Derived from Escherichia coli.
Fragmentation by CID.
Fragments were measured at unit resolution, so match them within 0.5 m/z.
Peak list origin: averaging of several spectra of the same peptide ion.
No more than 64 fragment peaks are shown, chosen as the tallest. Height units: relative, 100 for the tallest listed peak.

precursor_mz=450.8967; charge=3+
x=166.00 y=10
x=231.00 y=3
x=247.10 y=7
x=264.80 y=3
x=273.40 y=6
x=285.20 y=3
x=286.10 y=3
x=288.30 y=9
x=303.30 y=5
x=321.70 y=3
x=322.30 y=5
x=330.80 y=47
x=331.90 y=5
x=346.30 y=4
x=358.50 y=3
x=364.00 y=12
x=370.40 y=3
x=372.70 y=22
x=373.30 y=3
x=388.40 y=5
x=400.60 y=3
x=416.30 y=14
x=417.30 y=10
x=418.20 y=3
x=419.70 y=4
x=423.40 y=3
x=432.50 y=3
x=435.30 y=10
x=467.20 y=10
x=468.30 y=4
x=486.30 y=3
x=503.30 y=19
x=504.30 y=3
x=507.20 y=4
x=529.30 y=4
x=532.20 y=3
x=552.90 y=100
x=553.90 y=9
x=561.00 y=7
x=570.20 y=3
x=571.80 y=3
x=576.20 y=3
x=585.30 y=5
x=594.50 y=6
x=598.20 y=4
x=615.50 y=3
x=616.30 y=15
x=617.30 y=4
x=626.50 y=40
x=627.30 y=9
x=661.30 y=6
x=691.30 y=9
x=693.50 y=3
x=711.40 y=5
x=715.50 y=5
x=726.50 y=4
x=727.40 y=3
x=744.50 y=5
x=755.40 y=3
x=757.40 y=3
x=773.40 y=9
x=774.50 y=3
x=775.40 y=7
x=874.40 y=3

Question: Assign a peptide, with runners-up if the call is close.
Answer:
1) VM[+15.9949]VMVDDKELR [near certain, 99%]

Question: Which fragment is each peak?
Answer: 552.90 is y_9++; 330.80 is y_5++; 626.50 is y_10++; 503.30 is y_8++; 417.30 is y_3; 691.30 is b_6; 288.30 is y_2; 247.10 is b_2; 775.40 is y_6; 388.40 is y_6++; 418.20 is y_3 isotope; 874.40 is y_7; 532.20 is b_9++; 576.20 is b_5

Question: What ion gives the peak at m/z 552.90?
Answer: m/z 552.90 is y_9++: the last 9 residues (VMVDDKELR), charge 2+.

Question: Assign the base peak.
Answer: m/z 552.90, ion y_9++, the last 9 residues (VMVDDKELR), charge 2+.

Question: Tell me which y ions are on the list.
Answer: y2, y3, y5, y6, y7, y8, y9 and y10.